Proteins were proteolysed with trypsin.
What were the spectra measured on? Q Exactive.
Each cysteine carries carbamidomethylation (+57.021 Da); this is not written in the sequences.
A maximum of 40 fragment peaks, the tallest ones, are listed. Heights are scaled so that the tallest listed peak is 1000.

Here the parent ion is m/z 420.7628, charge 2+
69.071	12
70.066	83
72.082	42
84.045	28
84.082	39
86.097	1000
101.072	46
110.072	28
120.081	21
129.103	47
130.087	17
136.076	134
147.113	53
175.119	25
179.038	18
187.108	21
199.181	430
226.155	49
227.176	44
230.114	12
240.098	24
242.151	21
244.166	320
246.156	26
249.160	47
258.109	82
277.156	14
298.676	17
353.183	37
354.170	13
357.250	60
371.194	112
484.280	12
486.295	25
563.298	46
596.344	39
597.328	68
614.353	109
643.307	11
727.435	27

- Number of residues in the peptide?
  7 residues long.

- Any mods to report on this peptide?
  None.

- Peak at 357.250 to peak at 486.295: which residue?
  The observed gap, 129.045, agrees with the residue mass of glutamate (E), 129.043.

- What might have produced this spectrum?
  LIQELPK
ID confidence: 0.99

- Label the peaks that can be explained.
  imm(L/I) 86.097 | a2 199.181 | y2 244.166 | internal-IQE 371.194 | y5 614.353 | imm(P) 70.066 | internal-QE 258.109 | y5-NH3 597.328 | y3 357.250 | y1 147.113 | y2-H2O 226.155 | y1-H2O 129.103 | imm(Q) 101.072 | b2 227.176 | imm(K-NH3) 84.082 | y5-H2O 596.344 | internal-IQE-H2O 353.183 | imm(E-H2O) 84.045 | y6 727.435 | y4 486.295 | internal-QE-H2O 240.098 | internal-IQ 242.151 | y1-NH3 130.087 | y5-H2O^2+ 298.676 | internal-QE-CO 230.114 | b4 484.280

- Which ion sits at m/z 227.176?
  The identity of the m/z 227.176 peak is b2: the first 2 residues (LI), charge 1+.

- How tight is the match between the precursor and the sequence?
  The theoretical value, m/z 420.7631, yields a relative error of -0.7 ppm.

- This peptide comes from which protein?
  histidinol-phosphate transaminase (FUG_LOCUS511579, A0A4E9EJN2, Gibberella zeae), residues 361 to 367.

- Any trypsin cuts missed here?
  No missed sites.